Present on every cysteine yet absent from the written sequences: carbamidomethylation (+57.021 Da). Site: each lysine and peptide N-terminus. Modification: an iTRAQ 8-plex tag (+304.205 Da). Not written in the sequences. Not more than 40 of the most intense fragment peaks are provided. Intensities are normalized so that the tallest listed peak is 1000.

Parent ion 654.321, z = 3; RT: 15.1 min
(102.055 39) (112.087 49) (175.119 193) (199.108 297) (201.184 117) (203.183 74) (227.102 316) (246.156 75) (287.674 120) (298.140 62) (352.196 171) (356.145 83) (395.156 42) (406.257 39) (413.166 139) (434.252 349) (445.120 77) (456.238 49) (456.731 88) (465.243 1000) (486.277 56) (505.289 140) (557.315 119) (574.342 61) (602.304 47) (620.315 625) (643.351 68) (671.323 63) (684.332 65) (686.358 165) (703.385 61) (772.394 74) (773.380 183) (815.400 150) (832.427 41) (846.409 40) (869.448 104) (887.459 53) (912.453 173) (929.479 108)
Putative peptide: EADPEADPEEATRAR (prob. 99%)
Formula: C73[13C]7H129N24[15N]O32; Theoretical neutral mass: 1959.9441 Da; Explained intensity: 86%; Bonds covered: 10 of 14; From protein: Protein AATF (Aatf, Q9QYW0); Position in protein: 21-35
Labelled peaks: 465.24 (y8++); 620.32 (b3+); 434.25 (b1+); 227.10 (internal PE); 199.11 (internal PE-CO); 175.12 (y1+); 912.45 (y8-NH3+); 352.20 (y6++); 686.36 (y6-NH3+); 815.40 (y7-NH3+); 505.29 (b2+); 413.17 (internal ADPE); 287.67 (y5++); 557.32 (y5-NH3+); 929.48 (y8+); 456.73 (y8-NH3++); 356.15 (internal PEE); 246.16 (y2+); 684.33 (internal PEEATR); 671.32 (y12++); 298.14 (internal PEA); 703.39 (y6+); 574.34 (y5+); 486.28 (y4-NH3+); 112.09 (R-NH3 immonium); 456.24 (y8-H2O++); 602.30 (b3-H2O+); 832.43 (y7+); 846.41 (b5+); 406.26 (a1+); 102.06 (E immonium)

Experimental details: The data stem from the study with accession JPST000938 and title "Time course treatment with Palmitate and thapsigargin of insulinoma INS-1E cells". The biological material was derived from Rattus rattus. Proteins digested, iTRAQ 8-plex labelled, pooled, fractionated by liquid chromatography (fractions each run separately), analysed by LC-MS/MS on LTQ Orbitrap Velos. Sample details: material: INS-1E insulinoma cells; strain: INS-1E. Proteins were subjected to digestion with trypsin. Setup: LTQ Orbitrap Velos, HCD.